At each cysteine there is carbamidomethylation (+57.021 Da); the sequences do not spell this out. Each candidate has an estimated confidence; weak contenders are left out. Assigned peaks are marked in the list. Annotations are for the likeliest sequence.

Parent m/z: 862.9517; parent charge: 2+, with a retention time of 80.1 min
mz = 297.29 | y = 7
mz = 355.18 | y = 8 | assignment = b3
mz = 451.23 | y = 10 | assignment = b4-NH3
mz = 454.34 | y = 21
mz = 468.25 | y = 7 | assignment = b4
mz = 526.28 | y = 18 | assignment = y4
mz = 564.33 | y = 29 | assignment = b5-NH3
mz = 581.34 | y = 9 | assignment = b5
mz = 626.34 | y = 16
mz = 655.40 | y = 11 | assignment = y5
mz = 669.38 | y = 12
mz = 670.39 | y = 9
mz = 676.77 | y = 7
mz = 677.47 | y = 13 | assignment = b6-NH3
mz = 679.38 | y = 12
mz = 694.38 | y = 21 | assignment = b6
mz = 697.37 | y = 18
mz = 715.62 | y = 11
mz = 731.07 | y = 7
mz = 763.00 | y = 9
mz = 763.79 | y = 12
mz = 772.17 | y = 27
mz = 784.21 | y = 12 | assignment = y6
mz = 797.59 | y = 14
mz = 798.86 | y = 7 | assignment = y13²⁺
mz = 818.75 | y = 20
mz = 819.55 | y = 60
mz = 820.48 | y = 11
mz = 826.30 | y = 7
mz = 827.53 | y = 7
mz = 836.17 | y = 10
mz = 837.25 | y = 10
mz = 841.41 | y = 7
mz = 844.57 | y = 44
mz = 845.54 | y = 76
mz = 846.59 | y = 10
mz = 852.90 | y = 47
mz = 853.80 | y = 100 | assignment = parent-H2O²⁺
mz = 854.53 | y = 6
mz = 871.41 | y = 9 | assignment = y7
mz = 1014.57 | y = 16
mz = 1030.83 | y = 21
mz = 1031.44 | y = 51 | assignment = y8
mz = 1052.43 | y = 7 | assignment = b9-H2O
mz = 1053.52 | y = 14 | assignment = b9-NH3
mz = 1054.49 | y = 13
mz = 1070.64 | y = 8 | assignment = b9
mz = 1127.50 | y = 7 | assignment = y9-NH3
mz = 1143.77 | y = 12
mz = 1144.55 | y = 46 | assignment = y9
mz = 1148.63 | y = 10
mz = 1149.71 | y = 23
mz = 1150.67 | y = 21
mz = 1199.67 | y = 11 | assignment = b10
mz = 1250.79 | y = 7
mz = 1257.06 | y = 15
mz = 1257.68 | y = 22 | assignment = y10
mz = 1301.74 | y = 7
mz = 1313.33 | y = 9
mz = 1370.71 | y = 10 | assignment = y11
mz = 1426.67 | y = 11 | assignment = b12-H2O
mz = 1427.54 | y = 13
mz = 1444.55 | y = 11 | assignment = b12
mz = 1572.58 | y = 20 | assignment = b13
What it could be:
1. QLLLLLCSEENMQK(+6.02) (confident)
Precursor mass error: -3.2 ppm
Intensity explained: 41%
Backbone bonds with an ion: 11 of 13
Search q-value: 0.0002
Organism: Mus musculus
Neutral mass: 1723.889 Da

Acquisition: The sample under study is from Mus musculus. Conditions of this sample: strain: TtT/GF; material: cultured cells; silac mix: vehicle (light) and TGFβ (heavy); fraction: fraction 5. Digest: trypsin. The experiment used LTQ Orbitrap as its mass spectrometer. Fragment tolerance: 0.5 m/z.